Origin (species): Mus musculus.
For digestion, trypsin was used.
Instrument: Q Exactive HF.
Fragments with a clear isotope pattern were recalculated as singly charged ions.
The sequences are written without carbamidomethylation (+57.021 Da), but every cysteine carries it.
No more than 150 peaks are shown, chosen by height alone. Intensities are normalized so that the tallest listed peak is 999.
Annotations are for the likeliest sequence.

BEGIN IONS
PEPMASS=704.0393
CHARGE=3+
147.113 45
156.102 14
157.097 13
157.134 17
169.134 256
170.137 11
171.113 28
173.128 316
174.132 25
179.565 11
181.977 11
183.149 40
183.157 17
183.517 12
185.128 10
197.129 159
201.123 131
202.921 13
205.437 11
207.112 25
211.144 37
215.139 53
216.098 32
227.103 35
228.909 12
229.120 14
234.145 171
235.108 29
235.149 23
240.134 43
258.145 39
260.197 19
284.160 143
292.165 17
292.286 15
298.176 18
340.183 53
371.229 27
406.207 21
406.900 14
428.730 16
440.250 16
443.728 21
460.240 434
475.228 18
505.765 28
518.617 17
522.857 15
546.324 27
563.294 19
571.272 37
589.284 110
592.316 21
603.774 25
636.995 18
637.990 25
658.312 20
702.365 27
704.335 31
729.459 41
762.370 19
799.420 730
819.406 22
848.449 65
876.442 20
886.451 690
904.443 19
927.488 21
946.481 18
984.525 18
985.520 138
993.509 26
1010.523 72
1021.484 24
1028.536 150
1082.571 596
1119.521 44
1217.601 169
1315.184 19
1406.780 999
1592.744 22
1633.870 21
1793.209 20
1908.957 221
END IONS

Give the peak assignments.
147.11 = y1; 169.13 = int PV-CO; 170.14 = int PV-CO 13C; 173.13 = int LS-CO; 174.13 = int LS-CO 13C; 183.15 = int PI-CO; 197.13 = int PV; 201.12 = int LS; 211.14 = int PI; 216.10 = int SQ; 227.10 = int EP; 234.15 = y2; 235.15 = y2 13C; 240.13 = b2-H2O; 258.15 = b2; 284.16 = int PVS; 298.18 = int TPV; 371.23 = b3; 428.73 = b8²⁺; 440.25 = b4-H2O; 443.73 = y8²⁺; 460.24 = y4; 505.77 = b10-H2O²⁺; 563.29 = b11²⁺; 571.27 = y5-H2O; 589.28 = y5; 592.32 = y11²⁺; 702.37 = y6; 886.45 = y8; 927.49 = b9; 985.52 = y9; 1010.52 = b10-H2O; 1028.54 = b10; 1082.57 = y10

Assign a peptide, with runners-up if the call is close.
EKLSQVNGATPVSPIEPESK, probability 0.99

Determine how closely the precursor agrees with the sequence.
Theoretical m/z = 704.0391, thus error = +0.3 ppm.